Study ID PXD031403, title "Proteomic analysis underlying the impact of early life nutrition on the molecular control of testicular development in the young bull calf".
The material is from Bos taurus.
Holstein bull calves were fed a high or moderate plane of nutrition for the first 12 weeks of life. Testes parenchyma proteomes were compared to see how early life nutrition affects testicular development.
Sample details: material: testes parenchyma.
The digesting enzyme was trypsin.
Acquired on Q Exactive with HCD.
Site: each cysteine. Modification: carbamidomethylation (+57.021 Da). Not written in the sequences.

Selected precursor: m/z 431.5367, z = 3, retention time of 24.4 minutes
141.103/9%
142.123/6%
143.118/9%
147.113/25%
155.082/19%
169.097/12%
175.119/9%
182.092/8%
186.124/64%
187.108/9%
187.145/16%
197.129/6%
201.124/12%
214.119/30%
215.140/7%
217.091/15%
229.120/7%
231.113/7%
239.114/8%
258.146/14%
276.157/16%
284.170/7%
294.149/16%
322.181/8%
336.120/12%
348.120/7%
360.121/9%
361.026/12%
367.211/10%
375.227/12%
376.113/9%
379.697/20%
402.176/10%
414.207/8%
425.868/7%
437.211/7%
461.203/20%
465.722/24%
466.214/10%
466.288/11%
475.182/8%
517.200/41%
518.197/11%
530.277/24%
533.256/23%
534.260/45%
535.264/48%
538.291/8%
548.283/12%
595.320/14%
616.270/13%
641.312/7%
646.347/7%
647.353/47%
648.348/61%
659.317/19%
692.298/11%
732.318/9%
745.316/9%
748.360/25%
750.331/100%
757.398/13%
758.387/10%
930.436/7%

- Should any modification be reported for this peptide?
  Yes, namely oxidation on M10.

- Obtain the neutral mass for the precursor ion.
  1291.588 Da, obtained as 3 × (m/z − 1.00728).

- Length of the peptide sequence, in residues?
  11 amino acid residues.

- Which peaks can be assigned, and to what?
  147.113 [y1], 182.092 [b2-H2O], 294.149 [y2], 336.120 [int YGD], 367.211 [y3-CH4SO], 379.697 [y6++], 402.176 [b4-H2O], 437.211 [y7++], 465.722 [y8++], 517.200 [b5-H2O], 530.277 [y4], 595.320 [y5-CH4SO], 616.270 [b6-H2O], 641.312 [y5-H2O], 659.317 [y5], 745.316 [b7-H2O], 758.387 [y6], 930.436 [y8]

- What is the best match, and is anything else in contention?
  QAYGDVEVHM(ox)K
Match confidence: confident, 99%
Alternative assignments: nothing close

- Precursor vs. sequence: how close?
  A theoretical m/z of 431.5362 puts the error at +1.2 ppm.

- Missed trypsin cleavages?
  None.

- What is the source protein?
  Receptor-type tyrosine-protein phosphatase C (PTPRC, A0AAA9S9Q3), residues 1110 to 1120.

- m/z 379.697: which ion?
  The m/z 379.697 peak is y6++, meaning the last 6 residues (VEVHMK), charge 2+.